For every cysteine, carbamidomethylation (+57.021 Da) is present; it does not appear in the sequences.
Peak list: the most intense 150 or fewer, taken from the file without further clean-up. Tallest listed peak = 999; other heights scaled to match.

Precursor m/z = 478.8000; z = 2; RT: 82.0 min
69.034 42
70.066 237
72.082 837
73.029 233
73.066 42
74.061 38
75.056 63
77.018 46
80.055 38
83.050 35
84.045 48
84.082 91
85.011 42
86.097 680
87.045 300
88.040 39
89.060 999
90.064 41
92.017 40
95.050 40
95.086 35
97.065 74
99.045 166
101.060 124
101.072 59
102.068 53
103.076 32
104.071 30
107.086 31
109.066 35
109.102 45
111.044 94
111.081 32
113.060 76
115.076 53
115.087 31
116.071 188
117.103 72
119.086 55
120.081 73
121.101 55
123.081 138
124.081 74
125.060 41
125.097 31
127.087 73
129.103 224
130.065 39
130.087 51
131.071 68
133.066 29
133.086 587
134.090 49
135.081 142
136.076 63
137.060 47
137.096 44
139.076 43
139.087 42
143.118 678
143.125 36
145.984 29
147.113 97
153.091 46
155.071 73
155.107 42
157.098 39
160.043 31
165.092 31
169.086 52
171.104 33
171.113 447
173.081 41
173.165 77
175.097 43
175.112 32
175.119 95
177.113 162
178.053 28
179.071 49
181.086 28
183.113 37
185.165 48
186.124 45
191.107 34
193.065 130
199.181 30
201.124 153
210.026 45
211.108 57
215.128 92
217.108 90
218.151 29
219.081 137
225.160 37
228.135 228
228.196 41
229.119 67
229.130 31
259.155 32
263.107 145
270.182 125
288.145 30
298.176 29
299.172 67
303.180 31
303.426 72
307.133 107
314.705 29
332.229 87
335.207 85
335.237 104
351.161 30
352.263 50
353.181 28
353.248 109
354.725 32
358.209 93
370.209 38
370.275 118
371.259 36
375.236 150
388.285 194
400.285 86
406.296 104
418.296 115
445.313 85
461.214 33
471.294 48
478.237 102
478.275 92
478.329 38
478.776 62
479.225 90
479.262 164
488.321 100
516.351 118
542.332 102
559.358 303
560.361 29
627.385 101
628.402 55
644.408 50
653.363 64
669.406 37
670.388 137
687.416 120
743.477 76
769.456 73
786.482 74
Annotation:
147.113: y1 +K
375.236: y3 +GK(+43.01)
488.321: y4 +I
559.358: y5 +A
687.416: y6 +Q
786.482: y7 +V
171.113: b2 +GI
270.182: b3 +V
129.103: y1-H2O
130.087: y1-NH3
358.209: y3-NH3
471.294: y4-NH3
542.332: y5-NH3
670.388: y6-NH3
769.456: y7-NH3
143.118: a2
299.172: internal VQA
370.209: internal QAIG
72.082: imm V
84.045: imm Q-NH3
84.082: imm K-NH3
86.097: imm L/I
101.072: imm Q
560.361: y5 iso1
Candidate: GIVQAIGK(+43.01)K
Reliability: probable
Chemical formula: C42H77N13O12; Mass error: +4.2 ppm; Matched intensity: 31%; Species: Candidatus Nitrospira; Precursor neutral mass: 955.585 Da; Order not shown by the fragments: G1-I2, G7-K8

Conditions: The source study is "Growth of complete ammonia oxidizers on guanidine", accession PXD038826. The sample was obtained from Candidatus Nitrospira inopinata. The peptides result from digestion with trypsin. Fragmentation was carried out by HCD, with Q Exactive HF as the instrument.